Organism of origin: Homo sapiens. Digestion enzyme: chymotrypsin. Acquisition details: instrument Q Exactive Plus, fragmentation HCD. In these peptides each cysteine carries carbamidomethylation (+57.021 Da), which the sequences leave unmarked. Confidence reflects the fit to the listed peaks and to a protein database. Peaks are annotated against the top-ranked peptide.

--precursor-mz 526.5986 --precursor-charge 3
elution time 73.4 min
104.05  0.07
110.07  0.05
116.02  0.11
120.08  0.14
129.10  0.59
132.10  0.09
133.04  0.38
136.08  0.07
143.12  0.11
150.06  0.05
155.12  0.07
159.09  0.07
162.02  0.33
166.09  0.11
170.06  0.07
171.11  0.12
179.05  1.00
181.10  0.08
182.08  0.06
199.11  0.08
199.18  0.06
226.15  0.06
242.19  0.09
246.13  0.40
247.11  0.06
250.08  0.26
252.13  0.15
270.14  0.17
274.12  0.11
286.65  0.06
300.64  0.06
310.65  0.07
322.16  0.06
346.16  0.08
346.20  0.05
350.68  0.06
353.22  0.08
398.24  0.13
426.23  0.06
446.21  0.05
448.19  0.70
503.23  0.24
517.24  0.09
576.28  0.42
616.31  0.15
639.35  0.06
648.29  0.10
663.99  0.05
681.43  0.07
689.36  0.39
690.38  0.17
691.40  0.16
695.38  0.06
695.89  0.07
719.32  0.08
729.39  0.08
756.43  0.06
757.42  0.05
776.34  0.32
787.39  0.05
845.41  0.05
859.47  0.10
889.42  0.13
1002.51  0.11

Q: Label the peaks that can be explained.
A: 179.05 is y1 | 448.19 is y4 | 576.28 is y5 | 246.13 is a2 | 689.36 is y6 | 133.04 is a1 | 776.34 is b7 | 250.08 is y2 | 270.14 is internal PTA | 252.13 is internal PTA-H2O | 889.42 is b8 | 398.24 is internal KPTA | 171.11 is internal GL | 1002.51 is b9 | 143.12 is internal GL-CO | 274.12 is b2 | 648.29 is b5 | 859.47 is y8 | 517.24 is b4 | 242.19 is internal IK | 719.32 is b6 | 199.11 is internal PT | 181.10 is internal PT-H2O | 104.05 is M immonium | 226.15 is internal KP | 446.21 is internal KDMA

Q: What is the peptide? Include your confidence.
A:
1. CIKDMAGLLKPTAC [99%]